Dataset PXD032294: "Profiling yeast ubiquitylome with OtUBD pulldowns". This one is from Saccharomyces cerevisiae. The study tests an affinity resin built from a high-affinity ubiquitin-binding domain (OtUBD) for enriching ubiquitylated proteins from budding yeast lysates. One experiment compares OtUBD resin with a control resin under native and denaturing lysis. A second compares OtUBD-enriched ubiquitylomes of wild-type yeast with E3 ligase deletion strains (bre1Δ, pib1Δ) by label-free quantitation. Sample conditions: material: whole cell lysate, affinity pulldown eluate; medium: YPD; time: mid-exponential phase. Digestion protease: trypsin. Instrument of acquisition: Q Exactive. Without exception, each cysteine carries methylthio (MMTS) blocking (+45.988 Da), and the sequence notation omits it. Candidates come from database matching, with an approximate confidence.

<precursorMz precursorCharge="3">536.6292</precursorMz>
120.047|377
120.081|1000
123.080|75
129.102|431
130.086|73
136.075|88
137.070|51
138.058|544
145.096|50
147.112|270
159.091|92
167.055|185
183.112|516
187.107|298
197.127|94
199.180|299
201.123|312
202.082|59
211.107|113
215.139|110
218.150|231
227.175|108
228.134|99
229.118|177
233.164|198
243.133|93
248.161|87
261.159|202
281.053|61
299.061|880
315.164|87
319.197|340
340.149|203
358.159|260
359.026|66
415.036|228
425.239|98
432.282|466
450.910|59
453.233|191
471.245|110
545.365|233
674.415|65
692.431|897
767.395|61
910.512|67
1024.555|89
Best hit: EVEIINSMFLLTAK [0.99]
Molecular formula: C73H122N16O22S
Calculated mass: 1606.8640 Da
Precursor error: +1.1 ppm
Share of listed intensity explained: 65%
Bonds covered: 11 of 13
Observed mass: 1606.866 Da
Stretches of unproven order: E1-V2, S7-M8
Labelled peaks: 120.081 [imm. F] | 129.102 [y1-18] | 130.086 [y1-17] | 147.112 [y1] | 197.127 [int LT-18] | 199.180 [int II-28] | 201.123 [a2] | 202.082 [int NS] | 211.107 [b2-18] | 215.139 [int LT] | 218.150 [y2] | 227.175 [int II] | 228.134 [int IN] | 229.118 [b2] | 233.164 [int FL-28] | 243.133 [int EI] | 261.159 [int FL] | 315.164 [int INS] | 319.197 [y3] | 340.149 [b3-18] | 358.159 [b3] | 432.282 [y4] | 453.233 [b4-18] | 471.245 [b4] | 545.365 [y5] | 674.415 [y6-18] | 692.431 [y6] | 767.395 [b7-18] | 910.512 [y8] | 1024.555 [y9]